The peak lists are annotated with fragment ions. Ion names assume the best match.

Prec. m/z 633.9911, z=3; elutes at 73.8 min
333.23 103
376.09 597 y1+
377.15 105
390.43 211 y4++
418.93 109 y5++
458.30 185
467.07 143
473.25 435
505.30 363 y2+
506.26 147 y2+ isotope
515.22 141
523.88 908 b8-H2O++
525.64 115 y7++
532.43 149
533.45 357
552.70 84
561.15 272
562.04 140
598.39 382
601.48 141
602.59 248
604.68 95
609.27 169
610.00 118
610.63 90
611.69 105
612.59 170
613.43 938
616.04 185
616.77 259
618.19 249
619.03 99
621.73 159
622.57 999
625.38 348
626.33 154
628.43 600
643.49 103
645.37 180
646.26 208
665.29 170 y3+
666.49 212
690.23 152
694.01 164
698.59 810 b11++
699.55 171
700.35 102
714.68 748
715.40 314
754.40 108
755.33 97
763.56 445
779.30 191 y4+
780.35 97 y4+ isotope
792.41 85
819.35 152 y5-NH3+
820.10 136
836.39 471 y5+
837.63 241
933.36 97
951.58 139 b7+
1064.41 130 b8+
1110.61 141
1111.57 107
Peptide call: [TMT6plex]-M[Oxidation]DASLSTLGNC[Carbamidomethyl]EK[TMT6plex] (prob. 99%)
Molecular formula: C72[13C]8H136N18[15N]2O28S2
Intensity explained: 29%
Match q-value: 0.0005
Protein's organism: Mus musculus
Observed mass: 1898.951 Da
Order not fixed by the main ion series: M1-S6

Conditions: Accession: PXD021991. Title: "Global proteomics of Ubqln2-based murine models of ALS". The study's record names Homo sapiens and Mus musculus. Conditions of this sample: material: hippocampus; tmt channels: Ubqln2 knockout and wild type littermates mixed; method: TMT10-plex SPS-MS3, Orbitrap Fusion; fraction: 7. The proteins underwent trypsin digestion. Fragmentation | CID. Fragment tolerance: 0.5 m/z.